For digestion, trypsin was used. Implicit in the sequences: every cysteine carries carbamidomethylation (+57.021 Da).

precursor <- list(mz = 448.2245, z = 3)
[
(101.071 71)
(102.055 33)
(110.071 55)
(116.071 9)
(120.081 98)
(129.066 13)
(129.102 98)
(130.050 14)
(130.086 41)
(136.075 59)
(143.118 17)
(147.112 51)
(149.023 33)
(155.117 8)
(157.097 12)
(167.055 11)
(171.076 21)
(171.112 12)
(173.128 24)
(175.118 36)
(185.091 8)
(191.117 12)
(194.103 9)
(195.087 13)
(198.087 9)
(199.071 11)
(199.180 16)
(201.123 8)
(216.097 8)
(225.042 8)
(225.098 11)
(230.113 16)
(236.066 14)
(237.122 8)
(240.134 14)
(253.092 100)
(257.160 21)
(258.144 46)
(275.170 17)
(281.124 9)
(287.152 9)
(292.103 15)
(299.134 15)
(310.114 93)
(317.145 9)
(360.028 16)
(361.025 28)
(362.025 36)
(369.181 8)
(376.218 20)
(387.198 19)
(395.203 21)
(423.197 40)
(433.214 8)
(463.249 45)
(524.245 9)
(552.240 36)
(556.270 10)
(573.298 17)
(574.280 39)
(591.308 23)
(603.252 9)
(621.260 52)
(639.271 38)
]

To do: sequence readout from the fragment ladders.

The 3+ precursor at m/z 448.2245 corresponds to a neutral mass of 1341.652 Da.

y-ion ladder, read starting at the C-terminus, from H2O plus a proton (19.018):
y1 147.112: +128.094 = K
y2 275.170: +128.058 = Q
y3 376.218: +101.048 = T
y4 463.249: +87.031 = S
y5 591.308: +128.059 = Q
Delta (MH+ - last y): 751.35 = an unassigned stretch

b series, reading in from the N-terminus, initial value a proton (1.007):
b2 253.092: +252.085 = a gap that could be D + H
b3 310.114: +57.022 = G
b4 423.197: +113.083 = L/I
b5 552.240: +129.043 = E
b6 639.271: +87.031 = S

Joining the ladders at b 639.271 and y 591.308: 113.09 = L/I

So far the sequence reads <252.085>GLESLQSTQK, with masses in place of the unread parts. Read L as L or I.

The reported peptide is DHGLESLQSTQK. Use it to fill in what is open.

- DH: calculated 252.086, observed 252.085
The whole peptide comes to 1341.652 Da, against 1341.652 measured.

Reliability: 0.99
Assigned peaks:
147.112  y1+
275.170  y2+
376.218  y3+
463.249  y4+
591.308  y5+
253.092  b2+
310.114  b3+
423.197  b4+
552.240  b5+
639.271  b6+
129.102  y1-H2O+
130.086  y1-NH3+
257.160  y2-H2O+
258.144  y2-NH3+
573.298  y5-H2O+
574.280  y5-NH3+
287.152  y5-H2O++
292.103  b3-H2O+
621.260  b6-H2O+
225.098  a2+
395.203  a4+
524.245  a5+
143.118  internal GL-CO
171.112  internal GL
173.128  internal SL-CO
195.087  internal HG
198.087  internal QS-H2O
201.123  internal SL
216.097  internal QS
230.113  internal TQ
299.134  internal QST-H2O
317.145  internal QST
101.071  imm. Q
102.055  imm. E
110.071  imm. H